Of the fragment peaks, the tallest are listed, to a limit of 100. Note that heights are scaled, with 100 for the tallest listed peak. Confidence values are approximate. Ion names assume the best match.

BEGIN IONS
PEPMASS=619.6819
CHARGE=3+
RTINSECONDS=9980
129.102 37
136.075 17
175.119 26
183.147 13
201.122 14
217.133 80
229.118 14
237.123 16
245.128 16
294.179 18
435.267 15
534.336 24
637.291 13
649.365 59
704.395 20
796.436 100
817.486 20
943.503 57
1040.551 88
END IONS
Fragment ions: 136.08 immonium Y, 175.12 y1, 217.13 int. PF-CO, 237.12 a2, 245.13 int. PF, 435.27 y3, 534.34 y4, 649.37 y5, 704.40 b6, 796.44 y6, 817.49 b7, 943.50 y7, 1040.55 y8
Putative IDs:
1. TYKPITIPFFDVFLR	99%
Mods: none
Precursor error: +0.1 ppm
Explained intensity: 83%
From protein: Cullin-9 (Cul9, Q80TT8)
Taxon: Mus musculus
Neutral mass: 1856.024 Da
Order taken from the database: T1-T6, F13-L14

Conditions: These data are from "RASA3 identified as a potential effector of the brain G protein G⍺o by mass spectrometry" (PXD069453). Organism of origin: Mus musculus. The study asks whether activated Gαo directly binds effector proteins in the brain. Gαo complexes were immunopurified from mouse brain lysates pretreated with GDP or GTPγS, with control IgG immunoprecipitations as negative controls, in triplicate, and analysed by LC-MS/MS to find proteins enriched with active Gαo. The sample: material: whole brain lysate immunoprecipitate; treatment: anti-Gαo IP, GTPγS; dose: 100 µM nucleotide; extract: gel plug in-gel tryptic digest. Enzyme used for proteolysis: trypsin. Source instrument: Q Exactive Plus.